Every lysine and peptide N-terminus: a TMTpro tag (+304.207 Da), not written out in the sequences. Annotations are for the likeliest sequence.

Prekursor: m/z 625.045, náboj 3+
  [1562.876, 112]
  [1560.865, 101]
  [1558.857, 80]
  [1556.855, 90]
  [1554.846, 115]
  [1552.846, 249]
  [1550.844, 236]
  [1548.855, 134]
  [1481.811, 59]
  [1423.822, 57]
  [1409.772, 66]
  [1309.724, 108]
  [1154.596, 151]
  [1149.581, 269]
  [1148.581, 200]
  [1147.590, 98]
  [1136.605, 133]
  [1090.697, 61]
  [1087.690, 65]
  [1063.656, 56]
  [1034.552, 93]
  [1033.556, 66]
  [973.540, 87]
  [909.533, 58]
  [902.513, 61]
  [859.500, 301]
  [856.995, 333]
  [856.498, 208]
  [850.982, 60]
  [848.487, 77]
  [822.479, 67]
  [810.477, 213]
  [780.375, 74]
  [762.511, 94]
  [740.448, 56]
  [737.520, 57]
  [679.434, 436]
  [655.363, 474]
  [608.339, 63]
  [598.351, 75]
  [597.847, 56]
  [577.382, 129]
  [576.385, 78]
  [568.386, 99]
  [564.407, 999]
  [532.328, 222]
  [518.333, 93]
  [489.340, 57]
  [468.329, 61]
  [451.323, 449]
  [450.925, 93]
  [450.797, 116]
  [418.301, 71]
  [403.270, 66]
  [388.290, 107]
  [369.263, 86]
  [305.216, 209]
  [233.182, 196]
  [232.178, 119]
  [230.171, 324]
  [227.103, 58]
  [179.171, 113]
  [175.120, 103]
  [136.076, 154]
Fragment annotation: immonium Y = 136.076, cleaved tag = 305.216, b1^2 = 369.263, b2^2 = 450.797, y1 = 451.323, b3^2 = 532.328, y2 = 564.407, b4^2 = 597.847, b4^2 M+1 = 598.351, b5^2 = 655.363, y3 = 679.434, b1 = 737.520, y4 = 810.477, y5 = 973.540, b3 = 1063.656, y6 = 1136.605, b5 = 1309.724
Putative IDs:
#1 KYYMDLK (confidence 99%)
Elemental formula: C69[13C]21H144N12[15N]6O21S; Bonds covered: 6 of 6; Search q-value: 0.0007; Source protein: Transcriptional activator protein Pur-alpha (Pura, P42669); Stretches of unproven order: none

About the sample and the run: Biological source: Mus musculus. Digest: trypsin. For these measurements the instrument was Orbitrap Exploris 480 and fragmentation was done by HCD.